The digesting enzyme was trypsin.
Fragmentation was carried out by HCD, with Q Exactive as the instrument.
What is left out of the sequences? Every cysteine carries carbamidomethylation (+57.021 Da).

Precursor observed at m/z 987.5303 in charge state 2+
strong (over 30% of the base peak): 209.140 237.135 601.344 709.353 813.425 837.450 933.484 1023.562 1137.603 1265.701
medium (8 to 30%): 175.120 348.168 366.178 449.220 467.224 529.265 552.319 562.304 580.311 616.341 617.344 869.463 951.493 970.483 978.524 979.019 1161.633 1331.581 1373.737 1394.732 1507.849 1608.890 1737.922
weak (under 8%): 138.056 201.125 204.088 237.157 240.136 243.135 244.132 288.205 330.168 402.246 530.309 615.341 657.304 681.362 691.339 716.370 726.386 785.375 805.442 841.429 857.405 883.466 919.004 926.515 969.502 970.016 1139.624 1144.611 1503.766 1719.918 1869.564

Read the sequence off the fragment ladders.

Given a precursor m/z of 987.5303 and a charge of 2+, the neutral mass equals 1973.046 Da.

In the y series, reading runs from the C-terminus and begins at water plus a proton (19.018):
y1 175.120: +156.102 = R
y2 288.205: +113.085 = L/I
y3 402.246: +114.041 = N
y4 530.309: +128.063 = Q
y5 601.344: +71.035 = A
y6 716.370: +115.026 = D
y7 813.425: +97.055 = P
y8 926.515: +113.090 = L/I
y9 1023.562: +97.047 = P
y10 1137.603: +114.041 = N
y11 1265.701: +128.098 = K
y12 1394.732: +129.031 = E
y? 1737.922: +343.190 = a gap that this step does not resolve
Gap from the last y ion to MH+: 236.13 = possibly H + V

Starting from a proton (1.007), the b series reads from the N-terminus:
b2 237.135: +236.128 = possibly H + V
b3 366.178: +129.043 = E
b4 467.224: +101.046 = T
b5 580.311: +113.087 = L/I
b6 709.353: +129.042 = E
b7 837.450: +128.097 = K
b8 951.493: +114.043 = N
b10 1161.633: +210.140 = possibly L/I + P

That gives <gap 236.128>ETLEKNPLPDAQNLR; these steps do not settle the rest. Each L may be isoleucine.

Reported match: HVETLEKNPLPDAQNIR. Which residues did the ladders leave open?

The gap of 236.128 is HV, calculated 236.127.
Peptide mass: 1973.033 Da (calculated).

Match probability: 99%
Explained peaks: 175.120 -> y1+, 209.140 -> a2+, 237.135 -> b2+, 243.135 -> LE internal, 288.205 -> y2+, 330.168 -> VET internal, 348.168 -> b3-H2O+, 366.178 -> b3+, 402.246 -> y3+, 449.220 -> b4-H2O+, 467.224 -> b4+, 530.309 -> y4+, 552.319 -> a5+, 562.304 -> b5-H2O+, 580.311 -> b5+, 601.344 -> y5+, 681.362 -> a6+, 691.339 -> b6-H2O+, 709.353 -> b6+, 716.370 -> y6+, 813.425 -> y7+, 837.450 -> b7+, 869.463 -> y15++, 919.004 -> y16++, 926.515 -> y8+, 933.484 -> b8-H2O+, 951.493 -> b8+, 978.524 -> p-H2O++, 979.019 -> p-NH3++, 1023.562 -> y9+, 1137.603 -> y10+, 1144.611 -> b10-NH3+, 1161.633 -> b10+, 1265.701 -> y11+, 1394.732 -> y12+, 1507.849 -> y13+, 1608.890 -> y14+, 1719.918 -> y15-H2O+, 1737.922 -> y15+